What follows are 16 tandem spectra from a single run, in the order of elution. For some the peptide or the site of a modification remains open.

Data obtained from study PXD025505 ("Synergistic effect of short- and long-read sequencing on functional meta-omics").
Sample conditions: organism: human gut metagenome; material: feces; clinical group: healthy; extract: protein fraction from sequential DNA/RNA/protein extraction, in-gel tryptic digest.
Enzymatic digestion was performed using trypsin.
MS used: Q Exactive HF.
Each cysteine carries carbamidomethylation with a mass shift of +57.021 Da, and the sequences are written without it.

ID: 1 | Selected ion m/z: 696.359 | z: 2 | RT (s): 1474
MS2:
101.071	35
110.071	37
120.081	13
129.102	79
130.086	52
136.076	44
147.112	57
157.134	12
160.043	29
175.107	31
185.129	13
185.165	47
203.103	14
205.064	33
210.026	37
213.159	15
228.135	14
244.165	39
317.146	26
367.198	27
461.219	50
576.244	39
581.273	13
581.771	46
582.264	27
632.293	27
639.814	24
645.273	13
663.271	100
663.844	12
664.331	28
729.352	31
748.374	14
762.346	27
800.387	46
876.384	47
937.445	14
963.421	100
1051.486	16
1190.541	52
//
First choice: IVQNHAGGTFGYK - 99%
Modifications: none; Chemical formula: C63H94N18O18; Bond coverage: 8 of 12; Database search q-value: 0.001; Residues whose order the peaks leave open: G7-F10, G11-Y12
Peak labels:
ion	m/z
imm. Q	101.071
imm. H	110.071
imm. F	120.081
y1-18	129.102
y1-17	130.086
imm. Y	136.076
y1	147.112
a2	185.165
b2	213.159
y3	367.198
y11-18^2+	581.273
y11-17^2+	581.771
y12^2+	639.814
y7	729.352
y8	800.387
y9	937.445
y10	1051.486

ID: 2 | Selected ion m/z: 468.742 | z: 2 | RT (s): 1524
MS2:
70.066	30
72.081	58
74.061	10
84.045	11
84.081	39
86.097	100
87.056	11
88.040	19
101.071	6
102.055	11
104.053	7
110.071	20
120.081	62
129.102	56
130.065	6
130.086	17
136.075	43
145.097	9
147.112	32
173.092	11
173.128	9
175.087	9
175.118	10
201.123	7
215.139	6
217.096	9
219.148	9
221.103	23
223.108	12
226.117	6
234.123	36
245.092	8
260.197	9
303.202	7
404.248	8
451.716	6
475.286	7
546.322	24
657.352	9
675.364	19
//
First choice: NFEAATGVK - 99%
Modifications: none; Chemical formula: C41H65N11O14; Bond coverage: 6 of 8; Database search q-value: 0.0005; Residues whose order the peaks leave open: N1-F2, G7-V8
Peak labels:
ion	m/z
imm. V	72.081
imm. T	74.061
imm. E-18	84.045
imm. K-17	84.081
a1	87.056
imm. E	102.055
imm. F	120.081
y1-18	129.102
y1-17	130.086
y1	147.112
a2	234.123
b2-17	245.092
y3	303.202
y4	404.248
y5	475.286
y6	546.322
y7-18	657.352
y7	675.364

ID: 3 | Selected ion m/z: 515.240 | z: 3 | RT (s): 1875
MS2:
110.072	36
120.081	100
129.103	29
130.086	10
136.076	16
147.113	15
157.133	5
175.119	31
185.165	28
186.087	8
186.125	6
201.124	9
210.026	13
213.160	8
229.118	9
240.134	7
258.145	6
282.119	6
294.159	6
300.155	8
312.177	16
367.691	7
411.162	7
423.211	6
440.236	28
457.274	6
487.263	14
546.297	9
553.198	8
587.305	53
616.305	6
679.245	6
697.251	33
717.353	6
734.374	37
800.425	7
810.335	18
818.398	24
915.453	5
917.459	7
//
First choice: GSHENGDIFFQHR - 99%
Modifications: none; Chemical formula: C67H94N22O21; Bond coverage: 8 of 12; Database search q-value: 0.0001; Residues whose order the peaks leave open: G1-H3, N5-D7
Peak labels:
ion	m/z
imm. H	110.072
imm. F	120.081
y1	175.119
int DI-28	201.124
int DI	229.118
b3	282.119
y4^2+	294.159
y2	312.177
y5^2+	367.691
b4	411.162
y3-17	423.211
y3	440.236
y4	587.305
b7-18	679.245
b7	697.251
y5-17	717.353
y5	734.374
b8	810.335

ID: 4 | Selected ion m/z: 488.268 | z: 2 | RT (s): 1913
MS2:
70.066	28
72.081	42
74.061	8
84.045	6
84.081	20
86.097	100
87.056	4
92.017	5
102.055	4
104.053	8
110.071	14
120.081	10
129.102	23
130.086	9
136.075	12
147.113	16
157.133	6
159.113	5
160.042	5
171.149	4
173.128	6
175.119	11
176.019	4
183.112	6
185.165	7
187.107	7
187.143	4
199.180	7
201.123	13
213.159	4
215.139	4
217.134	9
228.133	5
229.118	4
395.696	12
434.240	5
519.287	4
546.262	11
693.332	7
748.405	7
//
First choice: LNNSIGVMK - 90%
Modifications: none; Chemical formula: C41H74N12O13S; Bond coverage: 3 of 8; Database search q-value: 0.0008; Residues whose order the peaks leave open: L1-N2, N3-I5, G6-M8
Peak labels:
ion	m/z
imm. V	72.081
imm. K-17	84.081
imm. L/I	86.097
imm. N	87.056
imm. M	104.053
y1-18	129.102
y1-17	130.086
y1	147.113
int SI-28	173.128
int SI-18	183.112
int SI	201.123
b2	228.133
y4	434.240
y7	748.405

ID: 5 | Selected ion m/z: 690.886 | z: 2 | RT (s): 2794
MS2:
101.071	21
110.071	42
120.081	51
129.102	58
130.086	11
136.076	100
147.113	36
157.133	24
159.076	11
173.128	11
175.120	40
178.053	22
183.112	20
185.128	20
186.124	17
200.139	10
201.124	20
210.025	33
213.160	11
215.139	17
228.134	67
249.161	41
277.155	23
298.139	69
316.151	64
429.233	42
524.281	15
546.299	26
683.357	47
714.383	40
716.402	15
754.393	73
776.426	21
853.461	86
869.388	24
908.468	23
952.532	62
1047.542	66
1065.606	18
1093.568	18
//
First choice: DSLLVVAHGNSLR - 99%
Modifications: none; Chemical formula: C59H101N19O19; Bond coverage: 8 of 12; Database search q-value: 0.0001; Residues whose order the peaks leave open: D1-L3, G9-S11
Peak labels:
ion	m/z
imm. H	110.071
int SL-28	173.128
y1	175.120
int SL-18	183.112
int SL	201.124
int LV	213.160
b3-18	298.139
b3	316.151
b4	429.233
y5	546.299
y6	683.357
y7	754.393
y8	853.461
y9	952.532
y10	1065.606
b11	1093.568

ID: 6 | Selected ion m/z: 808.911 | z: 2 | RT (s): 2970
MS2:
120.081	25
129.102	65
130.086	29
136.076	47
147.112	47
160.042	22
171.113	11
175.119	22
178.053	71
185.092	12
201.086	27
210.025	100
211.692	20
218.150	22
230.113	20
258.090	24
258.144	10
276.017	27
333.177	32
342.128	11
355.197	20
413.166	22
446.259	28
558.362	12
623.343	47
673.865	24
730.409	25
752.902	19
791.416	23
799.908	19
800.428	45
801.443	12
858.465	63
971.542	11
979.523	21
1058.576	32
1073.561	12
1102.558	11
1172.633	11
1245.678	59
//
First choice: QTEAESIGAGDIGAVAK - 99%
Modifications: none; Chemical formula: C67H113N19O27; Bond coverage: 9 of 16; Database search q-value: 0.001; Residues whose order the peaks leave open: Q1-T2, E3-E5, G10-D11, I12-V15
Peak labels:
ion	m/z
y1-18	129.102
y1-17	130.086
y1	147.112
y2	218.150
b2	230.113
int SIG	258.144
b3-17	342.128
b4-17	413.166
y6	558.362
y8	730.409
precursor-18^2+	799.908
y9	801.443
y10	858.465
y11	971.542
y12	1058.576

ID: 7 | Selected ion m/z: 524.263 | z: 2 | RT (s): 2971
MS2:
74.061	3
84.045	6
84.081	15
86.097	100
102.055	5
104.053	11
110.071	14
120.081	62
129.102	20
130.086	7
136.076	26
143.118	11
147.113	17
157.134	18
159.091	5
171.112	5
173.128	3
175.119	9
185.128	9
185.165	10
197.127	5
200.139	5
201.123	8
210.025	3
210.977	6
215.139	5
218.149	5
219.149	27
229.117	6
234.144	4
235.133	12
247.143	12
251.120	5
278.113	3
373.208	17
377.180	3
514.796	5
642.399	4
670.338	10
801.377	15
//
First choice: VFMFTSTSK - 99%
Modifications: none; Chemical formula: C48H74N10O14S; Bond coverage: 4 of 8; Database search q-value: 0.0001; Residues whose order the peaks leave open: V1-F2, F4-T7
Peak labels:
ion	m/z
imm. T	74.061
imm. K-17	84.081
imm. M	104.053
imm. F	120.081
y1-18	129.102
y1-17	130.086
y1	147.113
a2	219.149
y2	234.144
b2	247.143
y6	670.338
y7	801.377

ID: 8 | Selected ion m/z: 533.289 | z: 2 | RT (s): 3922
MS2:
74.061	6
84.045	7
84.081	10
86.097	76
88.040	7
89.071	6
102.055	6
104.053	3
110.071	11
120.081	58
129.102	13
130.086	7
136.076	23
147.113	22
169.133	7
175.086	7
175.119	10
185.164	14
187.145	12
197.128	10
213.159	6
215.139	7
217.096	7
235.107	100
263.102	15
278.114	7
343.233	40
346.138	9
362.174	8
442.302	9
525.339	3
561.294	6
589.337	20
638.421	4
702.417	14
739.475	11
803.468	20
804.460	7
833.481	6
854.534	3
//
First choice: DFTIM(+15.99)VPVK - 90%
Modifications: oxidation on M5; Chemical formula: C49H80N10O14S; Bond coverage: 6 of 8; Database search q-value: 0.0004; Residues whose order the peaks leave open: D1-F2, P7-V8
Peak labels:
ion	m/z
imm. T	74.061
imm. K-17	84.081
imm. L/I	86.097
a1	88.040
imm. M	104.053
imm. F	120.081
y1-18	129.102
y1-17	130.086
y1	147.113
int VP-28	169.133
int TI-28	187.145
int VP	197.128
int TI	215.139
a2	235.107
b2	263.102
y3	343.233
b3-18	346.138
int TIM(+15.99)	362.174
y4	442.302
y5-64	525.339
y5	589.337
y6-64	638.421
y6	702.417
y7-64	739.475
y7	803.468

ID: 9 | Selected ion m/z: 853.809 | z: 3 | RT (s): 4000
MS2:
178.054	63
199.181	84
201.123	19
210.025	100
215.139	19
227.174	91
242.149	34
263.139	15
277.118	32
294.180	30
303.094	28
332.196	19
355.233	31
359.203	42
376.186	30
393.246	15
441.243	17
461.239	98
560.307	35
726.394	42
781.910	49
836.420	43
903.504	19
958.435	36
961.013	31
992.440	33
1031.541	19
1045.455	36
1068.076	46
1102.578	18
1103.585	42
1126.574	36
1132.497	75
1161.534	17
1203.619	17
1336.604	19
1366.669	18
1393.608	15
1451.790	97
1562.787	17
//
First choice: LLQAGGVDIIQPDLSHAGGLTEVKK - 60%
Peak labels:
ion	m/z
a2	199.181
b2	227.174
b3	355.233
y14^2+	726.394
y15-17^2+	781.910
y17^2+	903.504
y18^2+	961.013
y14	1451.790

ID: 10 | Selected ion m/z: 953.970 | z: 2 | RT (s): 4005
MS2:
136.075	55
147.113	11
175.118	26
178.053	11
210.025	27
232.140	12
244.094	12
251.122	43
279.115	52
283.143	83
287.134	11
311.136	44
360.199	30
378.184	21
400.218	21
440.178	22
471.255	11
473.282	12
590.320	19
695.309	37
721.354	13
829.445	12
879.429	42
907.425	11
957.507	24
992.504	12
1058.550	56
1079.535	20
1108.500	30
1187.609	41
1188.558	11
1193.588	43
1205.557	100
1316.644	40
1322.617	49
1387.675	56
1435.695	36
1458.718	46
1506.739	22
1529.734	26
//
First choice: MFVAAAEETQENLIQGR - 99%
Modifications: none; Chemical formula: C81H131N23O28S; Bond coverage: 13 of 16; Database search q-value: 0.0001; Residues whose order the peaks leave open: M1-F2, E11-L13
Peak labels:
ion	m/z
y1	175.118
y2	232.140
int EN	244.094
a2	251.122
b2	279.115
y3	360.199
b3	378.184
y4	473.282
y13-17^2+	721.354
y7	829.445
y16-18^2+	879.429
y8	957.507
y9	1058.550
y10	1187.609
y11	1316.644
y12	1387.675
y13	1458.718
y14	1529.734

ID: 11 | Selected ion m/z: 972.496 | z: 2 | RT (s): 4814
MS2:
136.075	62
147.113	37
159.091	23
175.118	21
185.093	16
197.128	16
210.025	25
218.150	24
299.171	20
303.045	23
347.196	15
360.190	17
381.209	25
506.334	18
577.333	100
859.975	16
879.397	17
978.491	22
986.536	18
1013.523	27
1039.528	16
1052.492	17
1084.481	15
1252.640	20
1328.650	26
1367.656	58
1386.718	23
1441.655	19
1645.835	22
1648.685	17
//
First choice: GGIAGFIDAEHALDPVYAK - 90%
Modifications: none; Chemical formula: C89H134N22O27; Bond coverage: 8 of 18; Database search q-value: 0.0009; Residues whose order the peaks leave open: G1-A4, G5-I7, D8-E10, H11-L13, P15-V16
Peak labels:
ion	m/z
imm. Y	136.075
y1	147.113
int PV	197.128
y2	218.150
b4	299.171
int PVY	360.190
y3	381.209
y5	577.333
y9	1013.523
b13	1252.640
y12	1328.650
b14	1367.656
y15	1645.835

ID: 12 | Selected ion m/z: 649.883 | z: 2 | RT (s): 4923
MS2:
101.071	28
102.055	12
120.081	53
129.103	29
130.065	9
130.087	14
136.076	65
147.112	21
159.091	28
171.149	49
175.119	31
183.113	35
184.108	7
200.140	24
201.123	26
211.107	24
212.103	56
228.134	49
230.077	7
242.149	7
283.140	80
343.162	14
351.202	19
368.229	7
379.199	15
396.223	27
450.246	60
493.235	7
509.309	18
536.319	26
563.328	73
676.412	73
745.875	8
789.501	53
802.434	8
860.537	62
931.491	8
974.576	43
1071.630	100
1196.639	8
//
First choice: INPNALLIGFAR - 99%
Modifications: none; Chemical formula: C60H99N17O15; Bond coverage: 8 of 11; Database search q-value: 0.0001; Residues whose order the peaks leave open: I1-N2, G9-A11
Peak labels:
ion	m/z
imm. F	120.081
y1	175.119
int NP-28	184.108
a2	200.140
b2-17	211.107
int NP	212.103
b2	228.134
int PNA	283.140
int PNAL	396.223
y4	450.246
b5-17	493.235
int PNALL	509.309
y10^2+	536.319
y5	563.328
y6	676.412
y7	789.501
y8	860.537
y9	974.576
y10	1071.630

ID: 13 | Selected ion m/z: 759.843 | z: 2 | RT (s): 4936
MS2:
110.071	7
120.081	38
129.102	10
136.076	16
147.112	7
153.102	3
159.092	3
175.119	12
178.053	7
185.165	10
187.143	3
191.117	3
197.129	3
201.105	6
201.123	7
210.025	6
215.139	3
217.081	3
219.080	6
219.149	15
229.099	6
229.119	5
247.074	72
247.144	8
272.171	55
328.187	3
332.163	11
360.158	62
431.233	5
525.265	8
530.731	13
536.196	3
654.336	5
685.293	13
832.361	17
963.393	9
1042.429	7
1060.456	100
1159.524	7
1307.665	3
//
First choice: MDIVPMFCGSSFK - 99%
Modifications: only the fixed ones; Chemical formula: C67H103N15O19S3; Bond coverage: 7 of 12; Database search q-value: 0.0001; Residues whose order the peaks leave open: M1-D2, P5-M6, G9-F12
Peak labels:
ion	m/z
imm. F	120.081
y1-18	129.102
y1	147.112
int VP	197.129
int PM-28	201.105
int DI-28	201.123
a2	219.080
int PM	229.099
int DI	229.119
b2	247.074
int DIV	328.187
a3	332.163
b3	360.158
y5	525.265
y9^2+	530.731
int PMFC	536.196
y6	685.293
y7	832.361
y9	1060.456
y10	1159.524

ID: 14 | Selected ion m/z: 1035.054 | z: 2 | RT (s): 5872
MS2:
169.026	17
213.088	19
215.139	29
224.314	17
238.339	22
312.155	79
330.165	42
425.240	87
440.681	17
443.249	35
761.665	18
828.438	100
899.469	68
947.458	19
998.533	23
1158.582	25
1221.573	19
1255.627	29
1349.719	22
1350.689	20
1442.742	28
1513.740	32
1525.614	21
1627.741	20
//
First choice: DLTIIANGLCVAPALEAAEK - 90%
Modifications: only the fixed ones; Chemical formula: C90H153N23O30S; Bond coverage: 8 of 19; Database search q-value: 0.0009; Residues whose order the peaks leave open: D1-T3, N7-L9, P13-K20
Peak labels:
ion	m/z
int LT	215.139
b3-18	312.155
b3	330.165
b4-18	425.240
b4	443.249
y8	828.438
y9	899.469
y10	998.533
y11	1158.582
y14	1442.742
y15	1513.740

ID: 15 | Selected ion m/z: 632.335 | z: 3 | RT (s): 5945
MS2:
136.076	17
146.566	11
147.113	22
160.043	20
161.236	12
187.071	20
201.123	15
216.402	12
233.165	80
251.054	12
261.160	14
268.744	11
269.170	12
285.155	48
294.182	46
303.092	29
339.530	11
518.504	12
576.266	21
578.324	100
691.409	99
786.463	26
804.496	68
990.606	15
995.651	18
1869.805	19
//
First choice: FLDAEANGSSVLLGNLFK - 90%
Modifications: none; Chemical formula: C86H135N21O27; Bond coverage: 8 of 17; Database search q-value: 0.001; Residues whose order the peaks leave open: F1-L2, D3-E5, A6-S9, S10-V11, G14-L16
Peak labels:
ion	m/z
y1	147.113
int DA	187.071
a2	233.165
b2	261.160
int LGN	285.155
y2	294.182
b5	576.266
y5	578.324
y6	691.409
y7	804.496
y9	990.606

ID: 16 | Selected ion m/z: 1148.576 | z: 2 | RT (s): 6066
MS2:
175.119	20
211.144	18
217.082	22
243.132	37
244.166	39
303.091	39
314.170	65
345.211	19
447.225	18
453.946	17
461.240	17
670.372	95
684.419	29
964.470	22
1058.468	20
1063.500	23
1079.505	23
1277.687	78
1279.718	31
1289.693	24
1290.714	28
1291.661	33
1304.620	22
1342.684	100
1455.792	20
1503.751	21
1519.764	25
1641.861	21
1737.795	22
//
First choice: EIAFVSTQELVDMYPDLTPK - 90%
Modifications: none; Chemical formula: C104H162N22O34S; Bond coverage: 9 of 19; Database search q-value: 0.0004; Residues whose order the peaks leave open: E1-I2, V5-E9, L10-V11, M13-Y14, P15-L17, P19-K20
Peak labels:
ion	m/z
b2	243.132
y2	244.166
b3	314.170
y3	345.211
b4	461.240
y6	670.372
y8	964.470
y9	1079.505
y11	1291.661